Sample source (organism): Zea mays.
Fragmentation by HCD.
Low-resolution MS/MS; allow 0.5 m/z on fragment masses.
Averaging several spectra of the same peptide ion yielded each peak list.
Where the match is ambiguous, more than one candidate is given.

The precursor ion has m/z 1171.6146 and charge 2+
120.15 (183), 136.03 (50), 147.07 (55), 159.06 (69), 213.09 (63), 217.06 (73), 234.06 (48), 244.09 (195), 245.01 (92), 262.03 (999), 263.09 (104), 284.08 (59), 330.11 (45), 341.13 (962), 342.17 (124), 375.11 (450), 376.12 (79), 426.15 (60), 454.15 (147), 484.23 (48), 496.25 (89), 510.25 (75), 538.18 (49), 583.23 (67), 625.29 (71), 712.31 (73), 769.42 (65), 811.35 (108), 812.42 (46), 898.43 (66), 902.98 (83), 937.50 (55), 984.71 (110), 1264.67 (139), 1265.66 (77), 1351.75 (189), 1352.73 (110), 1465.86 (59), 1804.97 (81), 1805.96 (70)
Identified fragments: 147.07 is y1, 244.09 is y2, 341.13 is y3, 454.15 is y4, 769.42 is y6, 1264.67 is y10, 1351.75 is y11, 1804.97 is y15, 902.98 is y15 2+, 984.71 is y16 2+, 262.03 is b2, 375.11 is b3, 538.18 is b4, 234.06 is a2, 510.25 is a4, 136.03 is immonium Y, 159.06 is immonium W, 376.12 is b3 13C, 1265.66 is y10 13C, 1352.73 is y11 13C, 1805.96 is y15 13C
Peptide call: FNIYPDQISPWLVEWIPPK, 99%
Elemental formula: C116H164N24O28 | Share of listed intensity explained: 73% | Backbone bonds with an ion: 10 of 18 | Order not shown by the fragments: F1-N2, P5-I8, P10-V13, E14-W15